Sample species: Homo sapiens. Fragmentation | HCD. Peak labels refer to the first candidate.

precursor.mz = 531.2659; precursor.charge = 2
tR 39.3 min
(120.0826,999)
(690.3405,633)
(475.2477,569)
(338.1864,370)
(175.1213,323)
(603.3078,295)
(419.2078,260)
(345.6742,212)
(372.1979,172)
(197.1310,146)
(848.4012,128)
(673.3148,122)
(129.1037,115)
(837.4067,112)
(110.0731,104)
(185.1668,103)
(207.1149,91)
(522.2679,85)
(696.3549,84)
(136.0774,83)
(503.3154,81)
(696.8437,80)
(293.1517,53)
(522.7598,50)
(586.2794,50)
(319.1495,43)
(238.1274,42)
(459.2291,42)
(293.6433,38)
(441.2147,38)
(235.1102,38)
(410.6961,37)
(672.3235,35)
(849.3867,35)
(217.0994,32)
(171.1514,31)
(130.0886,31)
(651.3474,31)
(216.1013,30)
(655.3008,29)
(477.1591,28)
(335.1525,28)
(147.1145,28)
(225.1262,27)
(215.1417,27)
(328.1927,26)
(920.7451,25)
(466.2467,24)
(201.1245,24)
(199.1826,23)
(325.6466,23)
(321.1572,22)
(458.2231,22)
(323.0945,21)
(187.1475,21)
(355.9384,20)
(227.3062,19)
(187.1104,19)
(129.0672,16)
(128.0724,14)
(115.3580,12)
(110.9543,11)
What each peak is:
120.08  immonium F
690.34  y5
475.25  y3
338.19  y2
175.12  y1
603.31  y4
419.21  y6^2+
345.67  y5^2+
372.20  b3
197.13  a2
673.31  y5-17
837.41  y6
110.07  immonium H
207.11  b2-18
522.27  parent-18^2+
136.08  immonium Y
522.76  parent-17^2+
586.28  y4-17
459.23  b4
293.64  y4-17^2+
441.21  b4-18
235.11  FS internal
410.70  y6-17^2+
672.32  y5-18
217.10  FS-18 internal
216.10  SQ internal
225.13  b2
321.16  y2-17
458.22  y3-17
Candidate sequences:
* (pyro)-QLFSQHYR 0.99
Molecular formula: C49H68N14O13
Mass error: +7.7 ppm
Source protein: Ras-related protein Rab-32 (RAB32, Q13637)
Position in protein: 48-55
Measured neutral mass: 1060.517 Da